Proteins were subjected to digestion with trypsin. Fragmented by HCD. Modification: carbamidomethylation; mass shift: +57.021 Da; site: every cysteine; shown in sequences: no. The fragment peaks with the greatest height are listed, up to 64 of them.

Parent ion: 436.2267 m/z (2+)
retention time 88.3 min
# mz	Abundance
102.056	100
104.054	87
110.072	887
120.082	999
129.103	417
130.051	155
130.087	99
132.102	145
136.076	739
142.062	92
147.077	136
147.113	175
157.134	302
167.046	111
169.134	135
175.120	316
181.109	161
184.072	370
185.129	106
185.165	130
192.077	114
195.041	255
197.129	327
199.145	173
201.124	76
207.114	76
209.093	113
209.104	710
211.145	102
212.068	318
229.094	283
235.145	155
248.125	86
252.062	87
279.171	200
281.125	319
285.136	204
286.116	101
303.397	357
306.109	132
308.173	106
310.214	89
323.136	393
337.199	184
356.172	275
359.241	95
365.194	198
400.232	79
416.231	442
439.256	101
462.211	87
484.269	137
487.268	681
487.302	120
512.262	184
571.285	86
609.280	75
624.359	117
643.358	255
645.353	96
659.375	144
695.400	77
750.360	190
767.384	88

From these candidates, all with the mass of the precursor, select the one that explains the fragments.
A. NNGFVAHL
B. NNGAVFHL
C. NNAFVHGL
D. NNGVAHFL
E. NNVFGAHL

Answer: D
A count of matched b and y ions gives 4 for A, 5 for B, 3 for C, 7 for D and 3 for E.

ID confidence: 99%
Fragment ions: H immonium (110.072); F immonium (120.082); y1 (132.102); b2-NH3 (212.068); b2 (229.094); y2 (279.171); b3 (286.116); VAH internal (308.173); AHF internal (356.172); GVAH internal (365.194); y3 (416.231); y4 (487.268); y6 (643.358)